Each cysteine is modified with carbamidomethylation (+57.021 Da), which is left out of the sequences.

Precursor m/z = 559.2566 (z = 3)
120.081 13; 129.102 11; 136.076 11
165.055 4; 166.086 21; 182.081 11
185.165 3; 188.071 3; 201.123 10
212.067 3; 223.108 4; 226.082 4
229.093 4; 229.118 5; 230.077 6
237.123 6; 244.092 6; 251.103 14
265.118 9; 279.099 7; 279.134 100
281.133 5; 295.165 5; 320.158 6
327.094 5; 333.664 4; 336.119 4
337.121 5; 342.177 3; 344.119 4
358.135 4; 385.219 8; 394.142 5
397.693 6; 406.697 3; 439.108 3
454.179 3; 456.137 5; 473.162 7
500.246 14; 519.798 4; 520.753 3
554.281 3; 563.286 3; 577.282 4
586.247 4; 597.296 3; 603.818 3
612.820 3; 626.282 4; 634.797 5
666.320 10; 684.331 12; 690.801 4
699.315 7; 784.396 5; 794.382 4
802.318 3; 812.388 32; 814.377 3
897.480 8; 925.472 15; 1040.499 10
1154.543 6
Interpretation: DLRDPSQIDNNEPY
Estimated confidence: confident
Mods: none
Molecular formula: C70H106N20O28
Monoisotopic mass: 1674.7485 Da
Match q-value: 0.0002
Source protein: Eukaryotic translation initiation factor 3 subunit I (EIF3I, Q13347)
Taxon: Homo sapiens
Peak labels: 136.08 immonium Y, 182.08 y1, 201.12 a2, 226.08 NE-H2O internal, 229.09 NN internal, 229.12 b2, 230.08 DN internal, 244.09 NE internal, 279.13 y2, 333.66 b6-H2O++, 344.12 DNN internal, 358.14 NNE internal, 385.22 b3, 397.69 b7-H2O++, 406.70 b7++, 473.16 DNNE internal, 500.25 b4, 520.75 b9++, 597.30 b5, 626.28 b11-NH3++, 634.80 b11++, 666.32 b6-H2O, 684.33 b6, 690.80 b12-NH3++, 699.32 b12++, 784.40 a7, 794.38 b7-H2O, 812.39 b7, 897.48 a8, 925.47 b8, 1040.50 b9, 1154.54 b10

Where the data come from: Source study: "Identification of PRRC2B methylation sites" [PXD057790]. The sample was prepared from Homo sapiens. Sample details: strain: HEK 293T; extract: chymotrypsin digest. Proteolytic enzyme: chymotrypsin. Which instrument and fragmentation? Q Exactive and HCD.